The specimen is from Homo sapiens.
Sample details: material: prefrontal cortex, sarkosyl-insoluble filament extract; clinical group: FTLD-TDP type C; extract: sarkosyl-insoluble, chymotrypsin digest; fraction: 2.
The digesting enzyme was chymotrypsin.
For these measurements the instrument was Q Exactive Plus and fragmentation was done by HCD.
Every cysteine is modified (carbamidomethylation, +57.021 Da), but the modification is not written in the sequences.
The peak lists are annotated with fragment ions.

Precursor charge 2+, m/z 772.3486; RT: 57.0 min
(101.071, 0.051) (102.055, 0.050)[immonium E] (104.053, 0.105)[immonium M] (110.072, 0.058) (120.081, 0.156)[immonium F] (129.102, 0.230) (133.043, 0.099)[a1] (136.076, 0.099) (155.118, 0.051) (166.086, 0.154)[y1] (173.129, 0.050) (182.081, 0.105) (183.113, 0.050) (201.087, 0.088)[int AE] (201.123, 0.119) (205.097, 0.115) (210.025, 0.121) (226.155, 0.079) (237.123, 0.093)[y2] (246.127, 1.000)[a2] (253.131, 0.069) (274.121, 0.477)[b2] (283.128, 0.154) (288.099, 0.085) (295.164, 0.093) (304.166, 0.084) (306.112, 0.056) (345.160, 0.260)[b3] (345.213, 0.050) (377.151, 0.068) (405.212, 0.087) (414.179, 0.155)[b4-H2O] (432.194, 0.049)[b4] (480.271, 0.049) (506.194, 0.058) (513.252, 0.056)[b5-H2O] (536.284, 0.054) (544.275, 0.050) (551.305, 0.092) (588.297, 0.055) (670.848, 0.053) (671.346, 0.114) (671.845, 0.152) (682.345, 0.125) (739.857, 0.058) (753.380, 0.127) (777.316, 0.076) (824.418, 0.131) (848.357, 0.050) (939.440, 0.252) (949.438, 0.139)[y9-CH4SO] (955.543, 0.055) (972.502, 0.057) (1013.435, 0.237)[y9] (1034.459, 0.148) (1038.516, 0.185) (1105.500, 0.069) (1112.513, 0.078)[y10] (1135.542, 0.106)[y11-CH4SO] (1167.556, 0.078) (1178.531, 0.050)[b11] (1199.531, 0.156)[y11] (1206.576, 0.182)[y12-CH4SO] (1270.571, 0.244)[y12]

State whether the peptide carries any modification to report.
Yes - oxidation on M10.

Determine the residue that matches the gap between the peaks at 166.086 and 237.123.
Gap: 71.037 | Match: alanine (A) | Residue mass: 71.037

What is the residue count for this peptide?
14 amino acid residues.

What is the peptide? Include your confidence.
CIASVGSREM(+15.99)AEAF
Probability: 99%
Another precursor seems to contribute: SSMAEVDAAMAARPH [z=2] - 253.131 -> y2, 306.112 -> b3, 377.151 -> b4, 480.271 -> y4, 506.194 -> b5, 551.305 -> y5, 682.345 -> y6, 753.380 -> y7, 824.418 -> y8, 939.440 -> y9, 1038.516 -> y10, 1167.556 -> y11